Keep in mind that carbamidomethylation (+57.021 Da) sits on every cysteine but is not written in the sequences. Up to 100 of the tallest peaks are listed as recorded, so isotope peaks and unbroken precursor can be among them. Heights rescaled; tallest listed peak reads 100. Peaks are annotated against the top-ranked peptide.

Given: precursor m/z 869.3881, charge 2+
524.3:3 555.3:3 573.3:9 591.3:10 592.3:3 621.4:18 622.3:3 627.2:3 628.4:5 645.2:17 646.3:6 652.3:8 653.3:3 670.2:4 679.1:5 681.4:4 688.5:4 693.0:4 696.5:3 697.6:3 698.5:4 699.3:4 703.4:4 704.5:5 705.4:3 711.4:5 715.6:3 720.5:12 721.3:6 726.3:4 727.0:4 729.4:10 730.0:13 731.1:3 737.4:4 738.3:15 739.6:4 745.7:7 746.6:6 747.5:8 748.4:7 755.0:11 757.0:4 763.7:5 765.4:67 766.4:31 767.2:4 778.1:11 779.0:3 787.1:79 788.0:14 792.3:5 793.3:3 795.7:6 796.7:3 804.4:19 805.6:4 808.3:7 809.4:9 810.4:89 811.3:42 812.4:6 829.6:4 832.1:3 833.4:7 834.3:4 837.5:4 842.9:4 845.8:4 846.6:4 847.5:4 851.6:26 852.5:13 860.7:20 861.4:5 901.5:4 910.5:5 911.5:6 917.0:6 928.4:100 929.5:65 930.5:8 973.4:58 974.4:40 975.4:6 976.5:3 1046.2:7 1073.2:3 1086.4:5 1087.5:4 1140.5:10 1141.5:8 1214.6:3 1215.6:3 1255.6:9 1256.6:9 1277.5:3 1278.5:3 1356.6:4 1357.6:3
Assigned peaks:
  524.3 b4
  652.3 b6
  653.3 b6 iso1
  729.4 b13^2
  747.5 b7-H2O
  765.4 b7
  766.4 b7 iso1
  787.1 b14^2
  792.3 y7-H2O
  810.4 y7
  811.3 y7 iso1
  860.7 prec-H2O^2
  910.5 b8-H2O
  911.5 b8-NH3
  928.4 b8
  929.5 b8 iso1
  973.4 y8
  974.4 y8 iso1
  1086.4 y9
  1140.5 b10
  1141.5 b10 iso1
  1255.6 b11
  1356.6 b12
  1357.6 b12 iso1
Putative peptide: KEHEGAIYPDN(deam)TTDF
Assignment confidence: high
Modifications: deamidation on N11
Chemical formula: C76H108N18O29
Bonds covered: 9 of 14
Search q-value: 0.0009
Species: Homo sapiens
Measured neutral mass: 1736.762 Da
Order not shown by the fragments: K1-E4, G5-A6, P9-D10

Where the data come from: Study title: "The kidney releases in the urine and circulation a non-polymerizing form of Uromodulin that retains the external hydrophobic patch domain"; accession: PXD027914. Sample organism: Homo sapiens. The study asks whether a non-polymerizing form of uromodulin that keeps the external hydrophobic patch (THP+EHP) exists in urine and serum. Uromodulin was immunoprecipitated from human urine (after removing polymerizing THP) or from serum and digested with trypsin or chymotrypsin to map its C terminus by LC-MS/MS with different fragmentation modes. Recorded for this sample: method: Orbitrap Fusion Lumos, chymotrypsin digest, CID. Proteins were digested with chymotrypsin. Fragment ions were generated by CID. MS2 resolution: low (0.5 m/z tolerance).